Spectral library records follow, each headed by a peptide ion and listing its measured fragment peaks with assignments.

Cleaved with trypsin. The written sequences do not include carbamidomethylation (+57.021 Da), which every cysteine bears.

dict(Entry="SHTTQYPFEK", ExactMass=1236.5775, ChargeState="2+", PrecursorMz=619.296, mass=[110.071,120.081,129.102,130.086,136.076,143.118,147.112,167.093,171.113,175.119,176.107,195.087,197.103,198.124,199.107,208.071,212.102,213.087,215.118,215.131,216.134,217.133,221.128,225.098,226.118,231.113,240.134,244.165,245.128,246.155,258.144,260.106,260.196,264.108,276.154,326.145,344.127,358.208,361.155,374.171,406.214,407.214,415.146,419.223,423.224,473.188,511.766,514.214,520.276,537.237,555.249,569.298,591.320,683.336,700.304,718.313,773.401,811.430,878.396,879.398,912.457,962.460,988.530,1013.491], abundance=[15,29,97,35,24,15,61,7,27,18,19,8,20,8,8,16,9,30,29,17,41,8,14,100,20,8,15,17,15,9,33,7,17,7,8,19,7,22,7,9,8,20,21,7,14,16,7,7,75,7,7,7,6,19,7,8,57,67,8,11,20,8,9,29], ion=["imm. H","imm. F","y1-H2O+","y1-NH3+","imm. Y","","y1+","","","","","","a2+","","","","","","","","","internal PF-CO","","b2+","","","","","internal PF","","y2-H2O+","","","","y2+","b3+","","","","internal PFE","","","","","y3+","","","","y4+","b5-H2O+","b5+","","","y5+","b6-H2O+","b6+","","","","","","","","y8+"])
Confidence: secure

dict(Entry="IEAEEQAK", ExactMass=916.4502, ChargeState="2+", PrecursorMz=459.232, mass=[102.055,129.066,129.102,130.086,147.113,155.081,173.092,183.076,197.128,200.103,200.139,201.087,215.139,216.108,216.121,218.150,240.098,241.081,243.134,258.108,259.092,311.135,312.119,314.171,328.198,329.147,329.181,330.129,346.208,347.156,369.140,387.151,423.151,440.176,440.214,441.160,457.239,475.251,476.198,484.204,501.229,529.224,569.218,586.282,587.230,604.293,640.250,657.318,658.311,675.330,786.362,804.372], abundance=[6,2,6,2,6,3,3,4,4,3,2,12,79,3,2,13,6,4,39,8,4,3,5,2,9,3,11,9,12,5,5,3,2,3,3,4,8,20,1,2,1,6,1,4,2,14,2,2,2,100,16,53], ion=["imm. E","","y1-H2O+","y1-NH3+","y1+","","internal EA-CO","internal EA-H2O","","internal QA","y2-H2O+","internal EA","a2+","","","y2+","internal EQ-H2O","internal EE-H2O","b2+","internal EQ","internal EE","internal EQA-H2O","internal EAE-H2O","b3+","y3-H2O+","internal EQA","y3-NH3+","internal EAE","y3+","","internal EEQ-H2O","internal EEQ","","","","","y4-H2O+","y4+","","","","","","y5-H2O+","","y5+","","y6-H2O+","","y6+","y7-H2O+","y7+"])
Confidence: secure